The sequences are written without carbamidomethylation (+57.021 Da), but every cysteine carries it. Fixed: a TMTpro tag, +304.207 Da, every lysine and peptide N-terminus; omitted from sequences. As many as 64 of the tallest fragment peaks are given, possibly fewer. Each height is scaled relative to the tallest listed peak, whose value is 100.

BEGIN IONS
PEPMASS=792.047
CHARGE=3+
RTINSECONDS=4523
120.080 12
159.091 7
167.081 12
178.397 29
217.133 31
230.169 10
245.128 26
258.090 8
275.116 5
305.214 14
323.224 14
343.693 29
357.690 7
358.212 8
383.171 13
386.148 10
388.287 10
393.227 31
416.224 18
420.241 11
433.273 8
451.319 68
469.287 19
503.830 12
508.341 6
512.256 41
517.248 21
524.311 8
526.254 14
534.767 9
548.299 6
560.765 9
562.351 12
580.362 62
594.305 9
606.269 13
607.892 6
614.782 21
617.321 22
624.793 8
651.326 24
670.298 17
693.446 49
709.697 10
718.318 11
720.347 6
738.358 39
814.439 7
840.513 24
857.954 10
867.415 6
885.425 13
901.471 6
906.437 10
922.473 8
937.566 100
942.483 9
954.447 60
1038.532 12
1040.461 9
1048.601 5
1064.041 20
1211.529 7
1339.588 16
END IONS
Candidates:
- DSSGSFS[+79.9663]PCQPFLEK 0.99
Mods: phosphorylation on S7; Formula: C89[13C]14H159N20[15N]4O35PS; Bond coverage: 10 of 14; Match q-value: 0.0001; From protein: Uncharacterized protein C15orf39 (C15orf39, Q6ZRI6); Residues: 202-216; Protein's organism: Homo sapiens; Residues the ladder does not order: S7-Q10
Identified fragments: 120.080 is immonium F, 217.133 is internal-PF-CO, 245.128 is internal-PF, 258.090 is internal-PC, 305.214 is cleaved tag, 358.212 is internal-PFL, 386.148 is internal-PCQ, 420.241 is b1, 451.319 is y1, 469.287 is y5^2, 524.311 is y6-H2O^2, 562.351 is y2-H2O, 580.362 is y2, 594.305 is b3, 651.326 is b4, 693.446 is y3, 720.347 is b5-H2O, 738.358 is b5, 840.513 is y4, 867.415 is b6-H2O, 885.425 is b6, 937.566 is y5, 954.447 is b7-H3PO4, 1048.601 is y6-NH3, 1211.529 is b9-H3PO4, 1339.588 is b10-H3PO4

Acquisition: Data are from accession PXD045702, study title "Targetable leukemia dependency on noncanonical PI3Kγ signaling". The sample was taken from Homo sapiens. Proteins were digested with trypsin. For these measurements the instrument was Orbitrap Fusion Lumos and fragmentation was done by HCD.